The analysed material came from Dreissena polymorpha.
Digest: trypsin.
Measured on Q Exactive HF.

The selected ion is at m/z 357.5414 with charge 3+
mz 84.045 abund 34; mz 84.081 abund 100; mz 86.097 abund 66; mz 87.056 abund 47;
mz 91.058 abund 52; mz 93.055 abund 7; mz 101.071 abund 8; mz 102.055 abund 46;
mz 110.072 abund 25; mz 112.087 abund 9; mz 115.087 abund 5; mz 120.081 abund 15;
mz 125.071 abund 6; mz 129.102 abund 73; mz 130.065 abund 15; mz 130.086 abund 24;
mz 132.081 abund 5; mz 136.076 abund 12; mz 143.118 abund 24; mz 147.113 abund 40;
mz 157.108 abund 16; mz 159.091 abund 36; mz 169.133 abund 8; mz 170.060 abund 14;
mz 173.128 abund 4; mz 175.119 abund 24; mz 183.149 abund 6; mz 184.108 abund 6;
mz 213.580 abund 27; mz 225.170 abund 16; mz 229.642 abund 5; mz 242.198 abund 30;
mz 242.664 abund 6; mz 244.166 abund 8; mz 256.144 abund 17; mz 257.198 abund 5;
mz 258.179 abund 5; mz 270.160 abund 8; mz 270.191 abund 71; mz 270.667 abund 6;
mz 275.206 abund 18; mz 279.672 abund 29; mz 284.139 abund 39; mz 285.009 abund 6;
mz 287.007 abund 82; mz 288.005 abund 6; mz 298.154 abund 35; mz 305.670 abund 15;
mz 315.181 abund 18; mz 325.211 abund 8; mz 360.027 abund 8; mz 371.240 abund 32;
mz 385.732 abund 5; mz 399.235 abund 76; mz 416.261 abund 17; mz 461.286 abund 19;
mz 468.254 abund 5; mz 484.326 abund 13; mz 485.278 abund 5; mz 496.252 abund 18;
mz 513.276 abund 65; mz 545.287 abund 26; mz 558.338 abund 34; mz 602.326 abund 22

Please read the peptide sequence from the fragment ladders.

Precursor neutral mass is 1069.602 Da (m/z 357.5414, charge state 3+).

Series: y; read from: C-terminus; start: water plus a proton (19.018):
y1 147.113: +128.095 = K
y2 275.206: +128.093 = K
y3 461.286: +186.080 = W
y4 558.338: +97.052 = P
Gap from the last y ion to MH+: 512.27 = an unresolved gap

b ions: N-terminus first, starting mass one proton (1.007):
b2 270.191: +269.184 = possibly L/I + R (order not shown)
b3 399.235: +129.044 = E
b4 513.276: +114.041 = N

These singly charged ions give only part of the sequence: <gap 269.184>ENPWKK.

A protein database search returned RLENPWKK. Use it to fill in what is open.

269.184 Da is RL, whose residues add up to 269.185.
Peptide mass: 1069.603 Da (calculated).

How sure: firm
Ion assignments:
| m/z | ion |
|---|---|
| 147.113 | y1 |
| 275.206 | y2 |
| 461.286 | y3 |
| 558.338 | y4 |
| 279.672 | y4 2+ |
| 270.191 | b2 |
| 399.235 | b3 |
| 513.276 | b4 |
| 305.670 | b5 2+ |
| 129.102 | y1-H2O |
| 130.086 | y1-NH3 |
| 257.198 | y2-H2O |
| 258.179 | y2-NH3 |
| 496.252 | b4-NH3 |
| 242.198 | a2 |
| 371.240 | a3 |
| 485.278 | a4 |
| 84.045 | immonium E-H2O |
| 84.081 | immonium K-NH3 |
| 86.097 | immonium L/I |
| 87.056 | immonium N |
| 102.055 | immonium E |
| 112.087 | immonium R-NH3 |
| 159.091 | immonium W |